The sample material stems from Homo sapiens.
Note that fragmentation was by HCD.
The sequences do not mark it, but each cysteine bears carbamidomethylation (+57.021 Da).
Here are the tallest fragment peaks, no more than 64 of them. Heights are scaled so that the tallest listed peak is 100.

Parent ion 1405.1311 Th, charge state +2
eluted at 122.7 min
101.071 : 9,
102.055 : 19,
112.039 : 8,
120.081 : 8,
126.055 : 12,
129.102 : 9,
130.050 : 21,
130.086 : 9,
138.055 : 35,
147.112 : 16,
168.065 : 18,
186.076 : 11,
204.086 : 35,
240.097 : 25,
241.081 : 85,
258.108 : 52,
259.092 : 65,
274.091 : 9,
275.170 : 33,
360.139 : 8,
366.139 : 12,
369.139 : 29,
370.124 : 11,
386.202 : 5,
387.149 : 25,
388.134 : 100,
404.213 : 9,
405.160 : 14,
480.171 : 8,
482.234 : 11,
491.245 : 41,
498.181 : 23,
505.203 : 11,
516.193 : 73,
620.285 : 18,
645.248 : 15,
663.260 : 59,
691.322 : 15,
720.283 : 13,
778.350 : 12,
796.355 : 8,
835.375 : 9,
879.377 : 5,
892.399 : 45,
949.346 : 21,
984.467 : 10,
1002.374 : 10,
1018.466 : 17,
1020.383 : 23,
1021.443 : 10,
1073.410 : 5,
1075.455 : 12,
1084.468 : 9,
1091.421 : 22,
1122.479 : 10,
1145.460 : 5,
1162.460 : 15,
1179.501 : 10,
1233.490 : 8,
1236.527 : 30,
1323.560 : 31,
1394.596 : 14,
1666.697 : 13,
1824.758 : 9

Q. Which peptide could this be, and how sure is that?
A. ATQGAAAAAGSGAGTGGGTASGGTEGGSAESEGAK
Posterior probability: 99%
Could also be: none close

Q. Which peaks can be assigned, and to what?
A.
258.108 → int EGA
892.399 → y(10)
491.245 → y(5)
275.170 → y(3)
1323.560 → y(15)
1236.527 → y(14)
240.097 → int EGA-H2O
102.055 → immonium E
620.285 → y(6)
147.112 → y(1)
691.322 → y(7)
1394.596 → y(16)
1666.697 → y(20)
1075.455 → y(27)-H2O++
778.350 → y(8)
482.234 → b(6)-H2O
1122.479 → y(12)
1179.501 → y(13)
1021.443 → y(11)
101.071 → immonium Q
1084.468 → y(27)++
1824.758 → y(22)
129.102 → y(1)-H2O
130.086 → y(1)-NH3
835.375 → y(9)
404.213 → y(4)
386.202 → y(4)-H2O

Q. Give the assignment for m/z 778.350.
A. What appears at m/z 778.350 is y(8), namely the last 8 residues (SAESEGAK), charge 1+.

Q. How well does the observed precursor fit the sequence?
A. The computed m/z is 1405.1270; the error is therefore +2.9 ppm.

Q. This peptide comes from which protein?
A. Heterogeneous nuclear ribonucleoprotein D0 (HNRNPD, Q14103), residues 33 to 67.

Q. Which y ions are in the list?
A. y1, y3, y4, y5, y6, y7, y8, y9, y10, y11, y12, y13, y14, y15, y16, y20, y22 and y27.